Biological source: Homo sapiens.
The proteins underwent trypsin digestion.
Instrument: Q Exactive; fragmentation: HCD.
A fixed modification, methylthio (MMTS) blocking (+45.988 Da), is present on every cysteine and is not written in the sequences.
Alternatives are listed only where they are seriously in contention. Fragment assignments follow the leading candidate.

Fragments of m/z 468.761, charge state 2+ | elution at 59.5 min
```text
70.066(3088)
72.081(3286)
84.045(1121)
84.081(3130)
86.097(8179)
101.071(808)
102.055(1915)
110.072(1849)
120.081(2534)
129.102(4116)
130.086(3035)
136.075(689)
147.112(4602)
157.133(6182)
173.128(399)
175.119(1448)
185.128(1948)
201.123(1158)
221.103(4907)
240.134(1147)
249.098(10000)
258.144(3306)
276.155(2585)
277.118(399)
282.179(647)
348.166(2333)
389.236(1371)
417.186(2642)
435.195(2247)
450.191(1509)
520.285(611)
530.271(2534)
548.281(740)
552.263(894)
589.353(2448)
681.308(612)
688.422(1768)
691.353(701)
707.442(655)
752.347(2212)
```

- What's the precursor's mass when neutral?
  Applying (m/z − 1.00728) × 2 yields 935.507 Da.

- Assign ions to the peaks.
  [(147.11, "y1 +K"), (276.16, "y2 +E"), (389.24, "y3 +I"), (589.35, "y5 +SI"), (688.42, "y6 +V"), (249.10, "b2 +[Gln->pyro-Glu]-QH"), (348.17, "b3 +V"), (435.20, "b4 +S"), (548.28, "b5 +I"), (129.10, "y1-H2O"), (130.09, "y1-NH3"), (258.14, "y2-H2O"), (417.19, "b4-H2O"), (530.27, "b5-H2O"), (84.05, "a1"), (221.10, "a2"), (520.29, "a5"), (173.13, "internal SI-CO"), (201.12, "internal SI"), (72.08, "imm(V)"), (84.08, "imm(K-NH3)"), (86.10, "imm(L/I)"), (101.07, "imm(Q)"), (102.06, "imm(E)"), (110.07, "imm(H)")]

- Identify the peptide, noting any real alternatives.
  #1 [Gln->pyro-Glu]-QHVSIIEK, 0.99

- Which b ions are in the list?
  b2, b3, b4 and b5.

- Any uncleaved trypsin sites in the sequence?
  No site was missed.

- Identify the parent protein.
  Lanosterol 14-alpha demethylase (CYP51A1, Q16850), residues 176 to 183.